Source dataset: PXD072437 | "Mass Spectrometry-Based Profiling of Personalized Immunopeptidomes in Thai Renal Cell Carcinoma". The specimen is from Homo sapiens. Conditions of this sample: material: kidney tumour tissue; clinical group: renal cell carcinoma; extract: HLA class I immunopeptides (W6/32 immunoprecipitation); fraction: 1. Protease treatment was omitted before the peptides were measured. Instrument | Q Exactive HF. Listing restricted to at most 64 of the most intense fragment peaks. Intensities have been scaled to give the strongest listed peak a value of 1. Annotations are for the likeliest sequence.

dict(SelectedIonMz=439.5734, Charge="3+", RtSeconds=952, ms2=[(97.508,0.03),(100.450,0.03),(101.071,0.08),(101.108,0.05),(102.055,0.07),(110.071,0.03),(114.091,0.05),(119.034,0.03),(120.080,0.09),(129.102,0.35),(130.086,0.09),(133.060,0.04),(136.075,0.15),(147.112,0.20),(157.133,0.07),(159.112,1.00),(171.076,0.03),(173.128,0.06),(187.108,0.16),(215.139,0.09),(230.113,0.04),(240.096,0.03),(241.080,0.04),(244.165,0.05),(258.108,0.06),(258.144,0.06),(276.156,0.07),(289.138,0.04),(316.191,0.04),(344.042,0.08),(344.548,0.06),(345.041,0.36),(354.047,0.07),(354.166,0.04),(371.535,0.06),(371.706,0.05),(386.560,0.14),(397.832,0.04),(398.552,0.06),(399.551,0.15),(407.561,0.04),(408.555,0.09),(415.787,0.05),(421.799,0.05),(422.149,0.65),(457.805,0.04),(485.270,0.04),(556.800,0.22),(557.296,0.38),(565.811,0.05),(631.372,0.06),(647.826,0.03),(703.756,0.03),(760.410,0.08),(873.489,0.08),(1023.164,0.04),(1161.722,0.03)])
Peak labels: 147.112 (y1) | 276.156 (y2) | 631.372 (y5) | 316.191 (y5 2+) | 760.410 (y6) | 873.489 (y7) | 565.811 (y9 2+) | 187.108 (b2) | 557.296 (b5) | 129.102 (y1-H2O) | 130.086 (y1-NH3) | 258.144 (y2-H2O) | 371.706 (y6-H2O 2+) | 556.800 (y9-H2O 2+) | 159.112 (a2) | 230.113 (internal QE-CO) | 240.096 (internal QE-H2O) | 258.108 (internal QE) | 485.270 (internal LENK) | 101.071 (Q immonium) | 101.108 (K immonium) | 102.055 (E immonium)
Top candidate: SVQELENKIEK
Estimated confidence: 99%
Lower-ranked matches: -
Formula: C56H97N15O21
Precursor mass error: +0.0 ppm
From protein: Inhibitor of nuclear factor kappa-B kinase-interacting protein (IKBIP, Q70UQ0)